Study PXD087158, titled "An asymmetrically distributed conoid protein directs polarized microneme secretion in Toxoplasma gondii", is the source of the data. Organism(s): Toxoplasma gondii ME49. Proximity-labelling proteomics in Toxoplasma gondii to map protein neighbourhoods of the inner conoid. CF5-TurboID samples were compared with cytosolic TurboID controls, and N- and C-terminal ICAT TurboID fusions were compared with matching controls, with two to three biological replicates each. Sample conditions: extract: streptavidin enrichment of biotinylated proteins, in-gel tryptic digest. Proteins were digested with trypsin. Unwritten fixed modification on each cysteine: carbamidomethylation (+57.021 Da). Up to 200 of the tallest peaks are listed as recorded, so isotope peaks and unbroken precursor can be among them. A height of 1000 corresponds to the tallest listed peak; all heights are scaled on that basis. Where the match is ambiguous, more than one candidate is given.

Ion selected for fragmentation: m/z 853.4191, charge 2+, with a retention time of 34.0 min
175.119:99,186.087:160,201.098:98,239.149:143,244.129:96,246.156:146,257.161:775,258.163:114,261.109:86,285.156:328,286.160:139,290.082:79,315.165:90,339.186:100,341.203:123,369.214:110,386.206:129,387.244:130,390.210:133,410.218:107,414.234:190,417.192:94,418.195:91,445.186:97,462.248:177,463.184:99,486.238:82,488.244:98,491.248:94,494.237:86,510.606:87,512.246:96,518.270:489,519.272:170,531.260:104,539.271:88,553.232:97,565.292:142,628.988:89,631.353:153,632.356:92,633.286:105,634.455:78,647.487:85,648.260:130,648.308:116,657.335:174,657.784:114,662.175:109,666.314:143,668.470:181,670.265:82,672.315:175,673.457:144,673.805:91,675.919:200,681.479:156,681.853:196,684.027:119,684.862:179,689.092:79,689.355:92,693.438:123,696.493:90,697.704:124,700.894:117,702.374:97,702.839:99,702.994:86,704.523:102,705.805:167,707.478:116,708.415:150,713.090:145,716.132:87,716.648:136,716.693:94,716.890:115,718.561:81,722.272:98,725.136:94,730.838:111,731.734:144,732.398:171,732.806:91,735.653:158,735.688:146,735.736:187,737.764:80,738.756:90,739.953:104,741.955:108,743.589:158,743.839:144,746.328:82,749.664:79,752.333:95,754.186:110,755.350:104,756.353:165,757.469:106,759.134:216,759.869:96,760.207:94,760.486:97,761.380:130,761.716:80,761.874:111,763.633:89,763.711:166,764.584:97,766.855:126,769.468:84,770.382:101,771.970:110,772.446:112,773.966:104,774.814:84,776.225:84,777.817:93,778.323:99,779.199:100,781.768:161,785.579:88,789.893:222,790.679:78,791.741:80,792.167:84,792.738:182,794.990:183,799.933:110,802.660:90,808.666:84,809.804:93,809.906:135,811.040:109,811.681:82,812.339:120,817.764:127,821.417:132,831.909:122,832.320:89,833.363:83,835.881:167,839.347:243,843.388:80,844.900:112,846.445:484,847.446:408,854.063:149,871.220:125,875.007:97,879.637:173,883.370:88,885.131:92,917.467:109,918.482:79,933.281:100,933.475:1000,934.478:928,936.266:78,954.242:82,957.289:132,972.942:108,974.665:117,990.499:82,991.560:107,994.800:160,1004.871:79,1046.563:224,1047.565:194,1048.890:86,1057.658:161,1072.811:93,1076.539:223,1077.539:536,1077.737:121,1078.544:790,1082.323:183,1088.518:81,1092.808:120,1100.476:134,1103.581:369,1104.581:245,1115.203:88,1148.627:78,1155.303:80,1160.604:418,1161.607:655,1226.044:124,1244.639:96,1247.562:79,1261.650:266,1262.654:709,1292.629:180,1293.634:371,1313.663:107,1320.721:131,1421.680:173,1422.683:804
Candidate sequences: {"GAGVCTGGLSGGTLGASGAR": "near certain, 99%"}
Modifications: only the fixed ones
Calculated mass: 1704.8213 Da
Precursor error: +1.4 ppm
Explained intensity: 26%
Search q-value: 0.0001
Measured neutral mass: 1704.824 Da
Residues the ladder does not order: G1-G3, G15-A16, S17-G18
Labelled peaks:
mz,ion
175.119,y1
246.156,y2
390.210,y4
518.270,y6
631.353,y7
732.398,y8
846.445,y10
933.475,y11
1046.563,y12
1103.581,y13
1160.604,y14
1261.650,y15
1421.680,y16
186.087,b3
285.156,b4
445.186,b5
755.350,b9-H2O
257.161,a4
417.192,a5
844.900,prec-NH3²⁺
315.165,internal-GGLS
258.163,a4 13C
286.160,b4 13C
519.272,y6 13C
632.356,y7 13C
847.446,y10 13C
934.478,y11 13C
1047.565,y12 13C
1104.581,y13 13C